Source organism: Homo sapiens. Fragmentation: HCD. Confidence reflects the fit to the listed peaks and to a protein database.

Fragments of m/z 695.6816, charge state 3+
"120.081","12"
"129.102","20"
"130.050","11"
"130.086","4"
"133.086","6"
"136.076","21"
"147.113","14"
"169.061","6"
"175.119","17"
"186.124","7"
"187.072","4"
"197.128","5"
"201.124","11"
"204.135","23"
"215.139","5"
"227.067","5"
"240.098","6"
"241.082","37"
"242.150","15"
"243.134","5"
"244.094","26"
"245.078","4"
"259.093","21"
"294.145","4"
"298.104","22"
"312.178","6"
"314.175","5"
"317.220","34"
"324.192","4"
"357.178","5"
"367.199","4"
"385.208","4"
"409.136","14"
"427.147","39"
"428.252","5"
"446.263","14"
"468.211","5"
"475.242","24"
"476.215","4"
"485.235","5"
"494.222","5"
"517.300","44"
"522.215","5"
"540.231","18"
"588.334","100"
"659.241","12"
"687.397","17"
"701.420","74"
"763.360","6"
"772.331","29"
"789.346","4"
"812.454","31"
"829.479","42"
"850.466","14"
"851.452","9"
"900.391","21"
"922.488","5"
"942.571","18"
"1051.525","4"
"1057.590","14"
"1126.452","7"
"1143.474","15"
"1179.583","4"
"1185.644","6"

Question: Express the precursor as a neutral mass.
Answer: Evaluating 3 × (m/z − 1.00728) gives 2084.023 Da.

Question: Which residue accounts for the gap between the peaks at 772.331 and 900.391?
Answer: The interval measures 128.060 and matches glutamine (Q), residue mass 128.059.

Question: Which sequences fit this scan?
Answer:
- YDHQDLQQDLQLAAELGK: very strong

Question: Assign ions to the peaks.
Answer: 147.113 y1; 204.135 y2; 317.220 y3; 446.263 y4; 517.300 y5; 588.334 y6; 701.420 y7; 829.479 y8; 942.571 y9; 1057.590 y10; 1185.644 y11; 659.241 b5; 772.331 b6; 900.391 b7; 1143.474 b9; 129.102 y1-H2O; 130.086 y1-NH3; 186.124 y2-H2O; 428.252 y4-H2O; 812.454 y8-NH3; 1126.452 b9-NH3; 215.139 int(EL-CO); 242.150 int(LQ); 243.134 int(EL); 244.094 int(QD); 314.175 int(AEL); 357.178 int(QDL); 385.208 int(LAAE); 485.235 int(QDLQ); 136.076 immonium Y